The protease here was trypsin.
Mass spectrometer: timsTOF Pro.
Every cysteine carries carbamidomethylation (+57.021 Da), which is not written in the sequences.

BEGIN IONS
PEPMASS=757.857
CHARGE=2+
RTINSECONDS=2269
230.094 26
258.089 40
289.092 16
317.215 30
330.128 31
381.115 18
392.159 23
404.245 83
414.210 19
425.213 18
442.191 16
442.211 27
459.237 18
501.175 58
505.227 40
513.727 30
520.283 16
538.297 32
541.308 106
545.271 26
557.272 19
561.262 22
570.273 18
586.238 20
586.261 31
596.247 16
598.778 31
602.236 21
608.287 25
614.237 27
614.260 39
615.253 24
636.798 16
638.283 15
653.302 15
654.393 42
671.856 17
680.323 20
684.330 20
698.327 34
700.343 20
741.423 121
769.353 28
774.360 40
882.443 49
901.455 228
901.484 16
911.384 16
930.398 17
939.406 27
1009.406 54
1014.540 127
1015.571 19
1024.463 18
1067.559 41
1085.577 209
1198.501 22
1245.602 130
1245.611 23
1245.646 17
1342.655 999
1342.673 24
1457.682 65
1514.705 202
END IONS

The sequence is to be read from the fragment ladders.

Neutral precursor mass: 1513.699 Da, from m/z 757.857 at charge 2+.

y-ion series, C-terminus onward, starting at 19.018 (water plus a proton):
y? 317.215: +298.197 = an unresolved gap
y? 404.245: +87.030 = S
y? 541.308: +137.063 = H
y? 654.393: +113.085 = L/I
y? 741.423: +87.030 = S
y? 901.455: +160.032 = C(+57.02)
y? 1014.540: +113.085 = L/I
y? 1085.577: +71.037 = A
y? 1245.611: +160.034 = C(+57.02)
y? 1342.655: +97.044 = P
y? 1457.682: +115.027 = D
Step from the final y ion to the whole peptide (MH+): 57.02 = G

Here is the b series, read from the N-terminus and starting from a proton (1.007):
b? 501.175: +500.168 = an unresolved gap
b? 614.260: +113.085 = L/I
b? 1198.501: +584.241 = an unresolved gap
Whole peptide (MH+, less water) minus the last b ion: 298.20 = an unresolved gap

What the steps support is GDPCALCSLHS[gap 298.197]; they leave the rest open. Mass does not tell L from I, so L stands for either.

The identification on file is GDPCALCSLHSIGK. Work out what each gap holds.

IGK weighs 298.200, for the gap of 298.197.
Calculated mass 1513.702 Da; observed 1513.699 Da.

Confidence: secure, 99%
Peak labels: y3+ 317.215, y4+ 404.245, y5+ 541.308, y6+ 654.393, y7+ 741.423, y8+ 901.455, y9+ 1014.540, y10+ 1085.577, y11+ 1245.611, y12+ 1342.655, y13+ 1457.682, b5+ 501.175, b6+ 614.260, b11+ 1198.501, y10-H2O+ 1067.559, b6-H2O+ 596.247, a6+ 586.261, parent+ 1514.705, internal PC-CO 230.094, internal PC 258.089, internal SLHS 425.213, internal PCAL 442.211